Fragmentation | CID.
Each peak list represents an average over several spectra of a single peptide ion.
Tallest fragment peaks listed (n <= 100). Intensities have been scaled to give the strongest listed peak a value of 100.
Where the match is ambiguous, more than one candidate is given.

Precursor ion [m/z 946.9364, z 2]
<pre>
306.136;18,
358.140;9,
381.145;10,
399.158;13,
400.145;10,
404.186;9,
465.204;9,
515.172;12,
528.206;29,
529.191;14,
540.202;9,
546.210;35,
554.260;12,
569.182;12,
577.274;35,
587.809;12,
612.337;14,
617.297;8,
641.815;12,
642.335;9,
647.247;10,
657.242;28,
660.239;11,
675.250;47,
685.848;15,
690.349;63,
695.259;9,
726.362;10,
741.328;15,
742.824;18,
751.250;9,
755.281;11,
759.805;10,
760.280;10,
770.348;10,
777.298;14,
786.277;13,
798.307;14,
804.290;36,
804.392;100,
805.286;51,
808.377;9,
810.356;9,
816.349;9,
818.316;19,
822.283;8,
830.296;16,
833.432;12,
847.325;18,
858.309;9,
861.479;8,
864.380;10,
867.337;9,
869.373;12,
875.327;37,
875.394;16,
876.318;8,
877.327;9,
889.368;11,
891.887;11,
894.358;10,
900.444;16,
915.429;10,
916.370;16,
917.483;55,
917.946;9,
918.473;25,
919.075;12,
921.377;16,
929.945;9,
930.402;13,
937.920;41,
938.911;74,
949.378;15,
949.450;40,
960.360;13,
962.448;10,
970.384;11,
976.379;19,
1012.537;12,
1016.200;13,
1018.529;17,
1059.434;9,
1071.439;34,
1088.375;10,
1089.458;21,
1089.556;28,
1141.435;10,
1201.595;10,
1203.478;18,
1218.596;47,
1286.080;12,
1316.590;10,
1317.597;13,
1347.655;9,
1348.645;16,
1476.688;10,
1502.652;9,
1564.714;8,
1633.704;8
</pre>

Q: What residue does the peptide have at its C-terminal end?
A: K, that is, lysine.

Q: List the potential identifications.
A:
  SGGQSEEEATLNLNAMNK (confident, 99%)

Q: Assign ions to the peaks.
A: y5 577.274, y6 690.349, y7 804.392, y8 917.483, y9 1018.529, y10 1089.556, y11 1218.596, y12 1347.655, y13 1476.688, b6 546.210, b7 675.250, b8 804.290, b9 875.327, b10 976.379, b11 1089.458, b12 1203.478, b13 1316.590, y8-NH3 900.444, y11-NH3 1201.595, b5-H2O 399.158, b5-NH3 400.145, b6-H2O 528.206, b6-NH3 529.191, b7-H2O 657.242, b8-H2O 786.277, b9-NH3 858.309, b11-H2O 1071.439, a7 647.247, a9 847.325, p-H2O++ 937.920, b9 M+1 876.318, b9 M+2 877.327, y8 M+1 918.473, b13 M+1 1317.597